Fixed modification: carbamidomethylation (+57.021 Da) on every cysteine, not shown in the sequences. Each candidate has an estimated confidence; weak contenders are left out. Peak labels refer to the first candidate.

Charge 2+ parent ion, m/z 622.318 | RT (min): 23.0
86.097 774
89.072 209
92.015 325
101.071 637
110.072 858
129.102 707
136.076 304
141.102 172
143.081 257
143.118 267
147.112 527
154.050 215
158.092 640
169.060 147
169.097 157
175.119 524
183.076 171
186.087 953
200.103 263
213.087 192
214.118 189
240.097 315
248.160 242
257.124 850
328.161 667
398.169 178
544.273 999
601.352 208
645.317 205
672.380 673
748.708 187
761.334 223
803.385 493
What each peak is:
y1 +K 147.112
y5 544.273
y6 +T 645.317
y8 +SA 803.385
b2 +NA 186.087
b3 +A 257.124
b4 +A 328.161
y1-H2O 129.102
b2-NH3 169.060
b3-NH3 240.097
a2 158.092
internal-AA 143.081
internal-AAA 214.118
internal-PGNE 398.169
Imm-L/I 86.097
Best hit: NAAALSATPGNEK (prob. 0.99)
Modifications: none
Elemental formula: C51H86N16O20
Calculated mass: 1242.6204 Da
Matched intensity: 58%
Bonds covered: 7 of 12
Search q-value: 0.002
Observed mass: 1242.621 Da
Order not shown by the fragments: N1-A2, S6-A7, P9-E12

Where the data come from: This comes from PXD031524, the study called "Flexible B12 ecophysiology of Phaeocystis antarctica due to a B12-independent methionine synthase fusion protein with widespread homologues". Sampled organism(s): Phaeocystis antarctica. The protein sample was treated with trypsin for digestion. The spectra were recorded on Q Exactive.